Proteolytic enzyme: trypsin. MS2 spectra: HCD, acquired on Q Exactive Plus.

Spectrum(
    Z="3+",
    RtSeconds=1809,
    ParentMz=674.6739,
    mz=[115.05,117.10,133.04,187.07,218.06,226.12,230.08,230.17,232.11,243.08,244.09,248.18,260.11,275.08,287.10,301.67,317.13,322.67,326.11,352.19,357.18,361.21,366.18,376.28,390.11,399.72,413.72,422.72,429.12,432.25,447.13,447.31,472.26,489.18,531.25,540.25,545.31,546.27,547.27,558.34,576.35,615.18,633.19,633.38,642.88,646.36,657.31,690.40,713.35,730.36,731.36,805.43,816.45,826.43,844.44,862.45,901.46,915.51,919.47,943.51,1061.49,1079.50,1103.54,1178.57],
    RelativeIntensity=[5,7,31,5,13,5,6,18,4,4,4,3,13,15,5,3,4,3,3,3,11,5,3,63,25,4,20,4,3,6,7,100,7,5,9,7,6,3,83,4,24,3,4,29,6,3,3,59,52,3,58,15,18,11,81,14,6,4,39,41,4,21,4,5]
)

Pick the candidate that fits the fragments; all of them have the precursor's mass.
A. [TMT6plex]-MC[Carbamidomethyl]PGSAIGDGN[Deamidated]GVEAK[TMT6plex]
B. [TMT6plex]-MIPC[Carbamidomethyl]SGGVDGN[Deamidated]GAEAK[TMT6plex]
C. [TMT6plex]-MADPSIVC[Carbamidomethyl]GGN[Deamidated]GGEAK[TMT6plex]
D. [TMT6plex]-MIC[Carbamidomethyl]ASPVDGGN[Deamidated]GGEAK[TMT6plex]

[TMT6plex]-MADPSIVC[Carbamidomethyl]GGN[Deamidated]GGEAK[TMT6plex] (C). Looking at matched b and y ions, we get 4 for A, 4 for B, 18 for C and 10 for D.

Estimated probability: 0.99
Peak identities:
int(GG) 115.05
imm C(cam) 133.04
int(AD) 187.07
int(C[Carbamidomethyl]G) 218.06
int(GGN[Deamidated]) 230.08
whole tag 230.17
int(VC[Carbamidomethyl]-CO) 232.11
int(GGE) 244.09
int(VC[Carbamidomethyl]) 260.11
int(C[Carbamidomethyl]GG) 275.08
int(GGN[Deamidated]G) 287.10
int(VC[Carbamidomethyl]G) 317.13
b1+ 361.21
y1+ 376.28
int(C[Carbamidomethyl]GGN[Deamidated]) 390.11
y7-H2O++ 422.72
b2+ 432.25
y2+ 447.31
y9-H2O++ 531.25
y9++ 540.25
b3+ 547.27
y3-H2O+ 558.34
y3+ 576.35
y4+ 633.38
y5+ 690.40
b5-H2O+ 713.35
b5+ 731.36
y6+ 805.43
a6+ 816.45
b6-H2O+ 826.43
b6+ 844.44
y7+ 862.45
y8-H2O+ 901.46
a7+ 915.51
y8+ 919.47
b7+ 943.51
y9-H2O+ 1061.49
y9+ 1079.50
b8+ 1103.54
y10+ 1178.57